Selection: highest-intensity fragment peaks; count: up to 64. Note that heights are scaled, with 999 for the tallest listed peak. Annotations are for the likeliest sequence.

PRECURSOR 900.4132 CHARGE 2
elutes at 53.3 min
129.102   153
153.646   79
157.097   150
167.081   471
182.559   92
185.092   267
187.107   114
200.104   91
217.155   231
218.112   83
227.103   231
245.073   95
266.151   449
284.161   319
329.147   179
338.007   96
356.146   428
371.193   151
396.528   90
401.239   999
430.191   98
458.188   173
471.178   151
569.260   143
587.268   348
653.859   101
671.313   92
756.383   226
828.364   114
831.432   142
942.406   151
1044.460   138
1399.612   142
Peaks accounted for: 217.16 y2 +VV, 401.24 y4 +PS, 756.38 y7 +PEE, 329.15 b3 +VND, 458.19 b4 +E, 828.36 b8, 1044.46 b10 +TD, 1399.61 b13 +PEE, 430.19 a4, 266.15 internal-PSV-H2O, 284.16 internal-PSV, 356.15 internal-PEE, 371.19 internal-PTTA, 587.27 internal-PTTATD
Rank 1: VNDEPTTATDPEEPSVV, probability 90%
Mods: none; Formula: C75H118N18O33; Monoisotopic mass: 1798.8109 Da; Precursor mass error: +0.5 ppm; Neutral mass: 1798.812 Da; Order taken from the database: V1-D3, P5-A8, T9-D10, P11-E13, P14-S15

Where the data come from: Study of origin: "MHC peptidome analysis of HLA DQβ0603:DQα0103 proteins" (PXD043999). The sample was taken from Homo sapiens. Experimental condition: material: EBV-transformed B cell line, HLA-DQ peptidome. Enzyme: none (no digestion step). Fragmentation by HCD; spectra measured on Q Exactive.